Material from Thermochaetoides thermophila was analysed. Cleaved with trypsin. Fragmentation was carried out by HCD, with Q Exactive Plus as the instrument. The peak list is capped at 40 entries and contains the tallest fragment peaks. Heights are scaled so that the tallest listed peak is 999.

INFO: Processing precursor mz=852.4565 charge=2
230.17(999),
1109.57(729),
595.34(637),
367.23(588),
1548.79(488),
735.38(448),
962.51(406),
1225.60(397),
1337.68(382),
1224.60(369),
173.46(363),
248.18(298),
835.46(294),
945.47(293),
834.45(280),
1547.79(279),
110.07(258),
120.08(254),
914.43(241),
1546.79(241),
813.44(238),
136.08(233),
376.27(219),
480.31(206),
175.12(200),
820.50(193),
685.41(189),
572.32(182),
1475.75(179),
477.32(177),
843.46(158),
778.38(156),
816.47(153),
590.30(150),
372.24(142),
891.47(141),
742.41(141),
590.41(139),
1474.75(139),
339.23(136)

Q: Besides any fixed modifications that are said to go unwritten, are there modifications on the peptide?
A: Yes. The peptide carries the following: a TMT 6/10/11-plex tag on the N-terminus.

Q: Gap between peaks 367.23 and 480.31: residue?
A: Gap of 113.08 observed, consistent with residue mass 113.08 for leucine or isoleucine (L/I).

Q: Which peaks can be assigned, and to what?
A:
110.07,immonium H
120.08,immonium F
175.12,y(1)
230.17,intact tag
339.23,a(1)
367.23,b(1)
480.31,b(2)
590.30,y(6)
595.34,b(3)
742.41,b(4)
778.38,y(8)
813.44,b(5)
843.46,prec-18(2+)
891.47,y(9)
962.51,y(10)
1109.57,y(11)
1224.60,y(12)
1225.60,y(12) isotope
1337.68,y(13)

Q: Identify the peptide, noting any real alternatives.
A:
* (+229.16)-HIDFALTSPFGGGR | near certain

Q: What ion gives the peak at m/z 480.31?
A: m/z 480.31 = b(2); the first 2 residues (HI), charge 1+.